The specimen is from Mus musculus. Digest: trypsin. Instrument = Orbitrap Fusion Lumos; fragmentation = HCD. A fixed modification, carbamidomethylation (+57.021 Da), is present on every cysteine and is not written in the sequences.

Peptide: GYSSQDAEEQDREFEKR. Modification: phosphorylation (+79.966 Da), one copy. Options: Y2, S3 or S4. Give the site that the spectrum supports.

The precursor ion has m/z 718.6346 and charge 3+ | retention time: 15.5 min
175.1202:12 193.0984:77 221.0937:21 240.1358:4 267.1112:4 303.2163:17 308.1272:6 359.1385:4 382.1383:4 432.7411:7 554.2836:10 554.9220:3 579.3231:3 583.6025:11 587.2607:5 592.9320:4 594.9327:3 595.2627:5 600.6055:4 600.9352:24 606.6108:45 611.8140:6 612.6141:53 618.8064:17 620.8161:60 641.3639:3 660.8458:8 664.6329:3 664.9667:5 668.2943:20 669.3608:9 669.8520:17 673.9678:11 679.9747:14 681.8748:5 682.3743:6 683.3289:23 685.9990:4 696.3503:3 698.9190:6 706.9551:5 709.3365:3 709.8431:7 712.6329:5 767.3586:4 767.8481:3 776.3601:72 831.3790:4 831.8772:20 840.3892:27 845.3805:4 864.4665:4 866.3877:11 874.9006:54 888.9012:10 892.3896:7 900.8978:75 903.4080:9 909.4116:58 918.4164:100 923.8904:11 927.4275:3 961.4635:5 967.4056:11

Site: S4. Peptide: GYSS[Phospho]QDAEEQDREFEKR. b3 at 308.1272 and y14++ at 923.8904 can be matched with the modification on S4, but not with it on S3. Fits S4, not Y2: b2 at 221.0937, y14++ at 923.8904 and y15++ at 967.4056.

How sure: 0.99
Peaks accounted for: y1 = 175.1202, a2 = 193.0984, b2 = 221.0937, y2 = 303.2163, b3 = 308.1272, y6++ = 432.7411, y8++ = 554.2836, y4 = 579.3231, y9++ = 618.8064, y10++ = 683.3289, y11-H2O++ = 709.8431, parent-H2O+++ = 712.6329, y12-H2O++ = 767.3586, y12-NH3++ = 767.8481, y12++ = 776.3601, y13-H2O++ = 831.3790, y13-NH3++ = 831.8772, y13++ = 840.3892, y6 = 864.4665, y14-H3PO4++ = 874.9006, y15-H3PO4++ = 918.4164, y14++ = 923.8904, y15++ = 967.4056